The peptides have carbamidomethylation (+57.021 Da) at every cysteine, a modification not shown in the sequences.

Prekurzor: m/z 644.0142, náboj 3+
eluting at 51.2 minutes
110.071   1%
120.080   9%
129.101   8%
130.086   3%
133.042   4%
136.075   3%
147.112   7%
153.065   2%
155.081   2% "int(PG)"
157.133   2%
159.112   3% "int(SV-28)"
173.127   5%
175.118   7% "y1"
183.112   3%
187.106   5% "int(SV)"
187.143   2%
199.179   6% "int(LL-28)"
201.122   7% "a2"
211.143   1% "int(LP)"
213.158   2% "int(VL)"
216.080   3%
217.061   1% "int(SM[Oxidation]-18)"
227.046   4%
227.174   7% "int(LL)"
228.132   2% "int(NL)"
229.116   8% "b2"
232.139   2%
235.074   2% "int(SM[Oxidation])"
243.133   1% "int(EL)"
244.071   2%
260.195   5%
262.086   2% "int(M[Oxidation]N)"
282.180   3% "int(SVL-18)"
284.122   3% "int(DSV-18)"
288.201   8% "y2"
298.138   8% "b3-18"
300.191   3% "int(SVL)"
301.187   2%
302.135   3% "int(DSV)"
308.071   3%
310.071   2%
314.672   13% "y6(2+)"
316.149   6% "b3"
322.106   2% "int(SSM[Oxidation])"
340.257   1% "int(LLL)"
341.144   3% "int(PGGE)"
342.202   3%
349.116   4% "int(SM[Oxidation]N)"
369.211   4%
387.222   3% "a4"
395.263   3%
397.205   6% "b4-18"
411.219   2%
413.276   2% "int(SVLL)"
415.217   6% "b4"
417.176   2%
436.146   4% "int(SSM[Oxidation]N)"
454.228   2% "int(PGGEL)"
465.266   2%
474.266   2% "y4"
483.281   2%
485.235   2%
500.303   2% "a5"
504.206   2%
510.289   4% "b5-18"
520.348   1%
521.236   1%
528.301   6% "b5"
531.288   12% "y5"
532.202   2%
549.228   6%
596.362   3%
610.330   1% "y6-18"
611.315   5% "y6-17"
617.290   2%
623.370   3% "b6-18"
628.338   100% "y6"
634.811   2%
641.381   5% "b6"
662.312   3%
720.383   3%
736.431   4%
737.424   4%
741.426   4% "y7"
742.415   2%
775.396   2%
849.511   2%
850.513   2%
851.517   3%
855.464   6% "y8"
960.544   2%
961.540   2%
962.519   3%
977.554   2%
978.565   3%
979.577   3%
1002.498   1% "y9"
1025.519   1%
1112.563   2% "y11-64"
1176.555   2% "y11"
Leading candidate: LDSVLLLSSM[Oxidation]NLPGGELR (prob. 0.99)
Formula: C83H144N22O28S; Cleavages seen: 14 of 17; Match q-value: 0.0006; Species: Homo sapiens; Neutral mass: 1929.021 Da

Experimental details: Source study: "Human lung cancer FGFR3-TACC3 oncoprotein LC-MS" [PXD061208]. Sample from Homo sapiens. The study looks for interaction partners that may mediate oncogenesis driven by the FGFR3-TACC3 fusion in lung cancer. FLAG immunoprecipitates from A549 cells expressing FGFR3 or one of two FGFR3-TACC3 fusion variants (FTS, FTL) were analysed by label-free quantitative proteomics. Proteolytic enzyme: trypsin. Note that the data were acquired on Orbitrap Exploris 480 with HCD fragmentation.